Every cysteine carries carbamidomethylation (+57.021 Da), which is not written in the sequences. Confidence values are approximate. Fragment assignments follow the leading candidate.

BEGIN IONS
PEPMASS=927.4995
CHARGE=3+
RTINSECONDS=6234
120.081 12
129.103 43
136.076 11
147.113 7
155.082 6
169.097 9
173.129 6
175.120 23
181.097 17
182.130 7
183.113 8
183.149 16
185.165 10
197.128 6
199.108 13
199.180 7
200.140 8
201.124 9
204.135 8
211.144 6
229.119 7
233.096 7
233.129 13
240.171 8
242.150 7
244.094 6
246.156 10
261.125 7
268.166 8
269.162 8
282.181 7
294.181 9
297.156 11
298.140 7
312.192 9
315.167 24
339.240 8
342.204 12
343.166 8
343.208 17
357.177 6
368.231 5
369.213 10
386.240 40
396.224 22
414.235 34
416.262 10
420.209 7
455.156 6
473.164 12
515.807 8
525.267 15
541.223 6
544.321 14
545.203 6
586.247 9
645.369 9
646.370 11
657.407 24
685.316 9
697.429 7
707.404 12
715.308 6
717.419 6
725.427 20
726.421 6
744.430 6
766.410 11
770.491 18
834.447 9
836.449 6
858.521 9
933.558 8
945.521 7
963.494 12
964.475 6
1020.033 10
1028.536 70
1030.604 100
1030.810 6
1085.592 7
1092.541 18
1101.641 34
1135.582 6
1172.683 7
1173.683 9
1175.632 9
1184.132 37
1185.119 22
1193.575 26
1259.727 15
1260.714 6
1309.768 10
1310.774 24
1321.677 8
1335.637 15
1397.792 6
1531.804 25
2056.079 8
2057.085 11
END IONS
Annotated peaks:
120.081 → immonium F
175.120 → y1
182.130 → b2-18
183.113 → b2-17
199.108 → b4-17^2
200.140 → b2
246.156 → y2
268.166 → IPG internal
294.181 → PTI-18 internal
297.156 → b3-18
298.140 → b3-17
312.192 → PTI internal
315.167 → b3
339.240 → PIK internal
369.213 → TIPG internal
386.240 → a4
396.224 → b4-18
414.235 → b4
525.267 → PGIQE internal
697.429 → a7
707.404 → b7-18
725.427 → b7
766.410 → y13^2
834.447 → y7
963.494 → y8
1020.033 → y18-17^2
1028.536 → y18^2
1092.541 → y9
1175.632 → y21-17^2
1184.132 → y21^2
1193.575 → y10
1321.677 → y11
1531.804 → y13
2056.079 → y18
2057.085 → b19-18
ID: KADVPTIPGIQEPIKTEEQALEFAR
How sure: confident
Other possibilities: none found
Mods: none | Error: +0.4 ppm | Measured neutral mass: 2779.477 Da

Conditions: Sample conditions: organism: Clostridium kluyveri-dominated enrichment culture; material: cell pellet; medium: mineral medium. Digestion: trypsin. Acquisition: HCD on Q Exactive.